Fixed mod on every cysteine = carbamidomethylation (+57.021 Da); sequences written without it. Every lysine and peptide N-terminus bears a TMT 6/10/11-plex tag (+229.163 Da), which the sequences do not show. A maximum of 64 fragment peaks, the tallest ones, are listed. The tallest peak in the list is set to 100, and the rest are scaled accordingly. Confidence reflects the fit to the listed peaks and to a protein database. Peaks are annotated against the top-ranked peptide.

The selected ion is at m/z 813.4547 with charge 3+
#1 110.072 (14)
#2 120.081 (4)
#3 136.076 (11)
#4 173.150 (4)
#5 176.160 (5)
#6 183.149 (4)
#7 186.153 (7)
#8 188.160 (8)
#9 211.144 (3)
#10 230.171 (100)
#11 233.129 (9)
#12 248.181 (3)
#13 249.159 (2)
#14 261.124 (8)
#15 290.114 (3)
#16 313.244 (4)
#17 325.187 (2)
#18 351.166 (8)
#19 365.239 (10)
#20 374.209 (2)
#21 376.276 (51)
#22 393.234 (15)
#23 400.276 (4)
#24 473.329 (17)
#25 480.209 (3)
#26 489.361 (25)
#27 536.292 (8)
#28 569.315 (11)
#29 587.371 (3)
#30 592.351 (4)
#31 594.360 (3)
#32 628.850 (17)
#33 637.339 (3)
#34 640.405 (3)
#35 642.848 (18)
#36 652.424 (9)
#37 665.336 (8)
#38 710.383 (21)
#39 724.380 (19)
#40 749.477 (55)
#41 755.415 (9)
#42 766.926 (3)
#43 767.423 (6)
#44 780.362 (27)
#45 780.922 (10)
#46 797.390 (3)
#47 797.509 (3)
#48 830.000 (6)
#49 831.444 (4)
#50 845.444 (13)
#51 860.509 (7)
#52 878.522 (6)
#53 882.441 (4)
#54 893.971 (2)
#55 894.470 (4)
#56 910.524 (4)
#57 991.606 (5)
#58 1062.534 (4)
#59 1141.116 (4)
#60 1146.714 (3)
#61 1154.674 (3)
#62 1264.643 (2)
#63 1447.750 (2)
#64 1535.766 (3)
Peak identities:
376.28 → y1+ +K
489.36 → y2+ +L
652.42 → y3+ +Y
749.48 → y4+ +P
878.52 → y5+ +E
991.61 → y6+ +L
1154.67 → y7+ +Y
830.00 → y9++ +KF
393.23 → b1+ +Y
536.29 → b2+ +E[Methyl]
665.34 → b3+ +E
780.36 → b4+ +D
569.32 → b5++ +K
642.85 → b6++ +F
1447.75 → b7+ +Y
724.38 → b7++
780.92 → b8++ +L
845.44 → b9++ +E
893.97 → b10++ +P
860.51 → y5-H2O+
365.24 → a1+
637.34 → a3+
233.13 → int. PY-CO
261.12 → int. PY
374.21 → int. PYL
120.08 → immonium F
136.08 → immonium Y
230.17 → tag ion
894.47 → b10++ isotope
Top hit: YE[Methyl]EDKFYLEPYLK (90%)
Mods: methylation on E2
Theoretical neutral mass: 2437.3390 Da
Matched intensity: 70%
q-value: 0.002
From protein: Cytochrome b-c1 complex subunit 7 (Uqcrb, Q9D855)
Position in protein: 84-96
Species: Mus musculus

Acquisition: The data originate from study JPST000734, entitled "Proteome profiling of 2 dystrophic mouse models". This sample is of Mus musculus origin. Experimental condition: strain: C57BL/6 background; material: tibialis anterior muscle; health: mixed: healthy and Duchenne muscular dystrophy models; time: 80 weeks of age; multiplexed genotypes: wild type, mdx, mdx52 (3 mice each); fraction: IEF fraction 62. Digestion: trypsin. Which instrument and fragmentation? Q Exactive and HCD.